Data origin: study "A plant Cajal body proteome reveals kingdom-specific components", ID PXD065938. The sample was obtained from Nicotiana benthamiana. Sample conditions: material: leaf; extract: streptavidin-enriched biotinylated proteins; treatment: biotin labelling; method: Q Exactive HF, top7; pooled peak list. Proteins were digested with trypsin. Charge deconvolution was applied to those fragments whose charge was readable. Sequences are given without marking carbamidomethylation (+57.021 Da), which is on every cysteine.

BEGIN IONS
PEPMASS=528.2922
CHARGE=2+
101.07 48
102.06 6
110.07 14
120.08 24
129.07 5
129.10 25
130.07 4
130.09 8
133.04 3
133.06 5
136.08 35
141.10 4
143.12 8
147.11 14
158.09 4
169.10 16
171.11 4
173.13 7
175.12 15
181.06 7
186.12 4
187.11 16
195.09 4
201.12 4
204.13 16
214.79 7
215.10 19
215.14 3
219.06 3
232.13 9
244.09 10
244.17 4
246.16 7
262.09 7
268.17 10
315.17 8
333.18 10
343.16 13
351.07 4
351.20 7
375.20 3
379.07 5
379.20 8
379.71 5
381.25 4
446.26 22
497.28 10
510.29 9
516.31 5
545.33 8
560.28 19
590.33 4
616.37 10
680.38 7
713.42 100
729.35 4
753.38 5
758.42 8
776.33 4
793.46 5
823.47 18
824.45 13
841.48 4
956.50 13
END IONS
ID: VDQPAVLEGK (99%)
Precursor mass error: +3.8 ppm
Matched intensity: 62%
Observed mass: 1054.570 Da
Residues the ladder does not order: none
Explained peaks: {"713.42": "y7+", "101.07": "immonium Q", "129.10": "y1-H2O+", "446.26": "y4+", "215.10": "b2+", "823.47": "y8-H2O+", "204.13": "y2+", "169.10": "PA internal", "187.11": "a2+", "147.11": "y1+", "824.45": "y8-NH3+", "343.16": "b3+", "956.50": "y9+", "616.37": "y6+", "333.18": "y3+", "268.17": "PAV internal", "244.09": "DQ internal", "510.29": "PAVLE internal", "130.09": "y1-NH3+", "545.33": "y5+", "143.12": "AV-CO internal", "315.17": "a3+", "102.06": "immonium E", "841.48": "y8+", "141.10": "PA-CO internal", "171.11": "AV internal", "381.25": "PAVL internal", "186.12": "y2-H2O+"}